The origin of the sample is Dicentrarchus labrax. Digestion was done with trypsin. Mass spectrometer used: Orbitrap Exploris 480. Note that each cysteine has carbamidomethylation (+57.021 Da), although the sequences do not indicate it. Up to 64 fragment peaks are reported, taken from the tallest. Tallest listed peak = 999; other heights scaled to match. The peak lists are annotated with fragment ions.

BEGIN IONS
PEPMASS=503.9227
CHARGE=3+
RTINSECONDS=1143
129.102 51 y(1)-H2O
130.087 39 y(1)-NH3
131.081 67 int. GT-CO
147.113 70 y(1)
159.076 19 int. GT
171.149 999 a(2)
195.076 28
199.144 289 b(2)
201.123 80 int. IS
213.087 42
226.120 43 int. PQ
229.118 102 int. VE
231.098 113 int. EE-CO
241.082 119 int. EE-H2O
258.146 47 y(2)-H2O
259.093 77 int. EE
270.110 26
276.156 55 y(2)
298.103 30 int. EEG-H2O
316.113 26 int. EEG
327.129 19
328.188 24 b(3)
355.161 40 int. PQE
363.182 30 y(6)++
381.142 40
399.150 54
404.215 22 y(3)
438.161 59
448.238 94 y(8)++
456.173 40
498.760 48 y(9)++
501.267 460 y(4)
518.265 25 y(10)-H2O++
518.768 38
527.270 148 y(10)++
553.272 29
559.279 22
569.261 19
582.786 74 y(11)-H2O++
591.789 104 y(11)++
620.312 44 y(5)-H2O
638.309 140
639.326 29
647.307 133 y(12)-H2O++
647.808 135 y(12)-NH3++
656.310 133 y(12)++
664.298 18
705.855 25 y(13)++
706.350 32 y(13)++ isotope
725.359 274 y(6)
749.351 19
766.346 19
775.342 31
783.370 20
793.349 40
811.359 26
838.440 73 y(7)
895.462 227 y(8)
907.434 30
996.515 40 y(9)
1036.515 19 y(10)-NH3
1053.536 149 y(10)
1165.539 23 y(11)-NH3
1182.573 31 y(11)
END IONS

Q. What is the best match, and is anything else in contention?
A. VVEEGTGISHPQEK
Certainty: confident

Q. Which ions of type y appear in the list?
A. y1, y2, y3, y4, y6, y7, y8, y9, y10, y11, y12 and y13.